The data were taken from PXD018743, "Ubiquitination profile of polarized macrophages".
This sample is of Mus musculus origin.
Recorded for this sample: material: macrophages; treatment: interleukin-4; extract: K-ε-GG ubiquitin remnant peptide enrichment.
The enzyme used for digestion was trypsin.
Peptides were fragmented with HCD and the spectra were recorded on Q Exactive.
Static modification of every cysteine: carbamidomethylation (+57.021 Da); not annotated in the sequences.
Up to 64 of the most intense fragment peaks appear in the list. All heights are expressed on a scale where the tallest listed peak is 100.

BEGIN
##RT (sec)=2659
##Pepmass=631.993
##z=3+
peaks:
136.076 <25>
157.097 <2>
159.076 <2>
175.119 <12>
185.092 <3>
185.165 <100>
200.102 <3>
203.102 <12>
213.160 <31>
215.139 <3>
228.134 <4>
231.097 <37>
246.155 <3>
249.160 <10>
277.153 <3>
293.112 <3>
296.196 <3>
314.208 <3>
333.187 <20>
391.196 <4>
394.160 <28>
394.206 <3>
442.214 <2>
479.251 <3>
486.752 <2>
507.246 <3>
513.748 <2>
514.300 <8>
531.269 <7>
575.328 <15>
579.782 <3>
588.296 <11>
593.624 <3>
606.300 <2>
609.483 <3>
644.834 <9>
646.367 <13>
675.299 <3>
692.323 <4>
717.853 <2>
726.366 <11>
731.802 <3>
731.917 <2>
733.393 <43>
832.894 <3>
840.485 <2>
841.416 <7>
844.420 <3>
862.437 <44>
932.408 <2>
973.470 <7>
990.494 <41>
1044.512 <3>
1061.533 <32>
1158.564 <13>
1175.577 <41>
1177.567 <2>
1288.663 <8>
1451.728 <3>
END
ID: VITEYLNAQESAK[GG]SAR
Conf.: 99%
Mods: a diglycine remnant of ubiquitin on K13
Intensity explained: 93%
Cleavages seen: 14 of 15
Protein match: Staphylococcal nuclease domain-containing protein 1 (Snd1, Q78PY7)
Protein's organism: Mus musculus
Neutral mass: 1892.957 Da
Assigned peaks: 175.119 is y1, 246.155 is y2, 333.187 is y3, 575.328 is y4, 646.367 is y5, 733.393 is y6, 862.437 is y7, 990.494 is y8, 1061.533 is y9, 531.269 is y9(2+), 1175.577 is y10, 588.296 is y10(2+), 1288.663 is y11, 644.834 is y11(2+), 1451.728 is y12, 726.366 is y12(2+), 841.416 is y14(2+), 213.160 is b2, 314.208 is b3, 844.420 is y7-18, 973.470 is y8-17, 486.752 is y8-18(2+), 1044.512 is y9-17, 1158.564 is y10-17, 579.782 is y10-17(2+), 717.853 is y12-17(2+), 832.894 is y14-17(2+), 296.196 is b3-18, 185.165 is a2, 159.076 is int SA, 200.102 is int AQ, 203.102 is int TE-28, 215.139 is int IT, 228.134 is int LN, 231.097 is int TE, 249.160 is int YL-28, 277.153 is int YL, 293.112 is int EY, 391.196 is int YLN, 394.160 is int TEY, 507.246 is int ITEY, 136.076 is immonium Y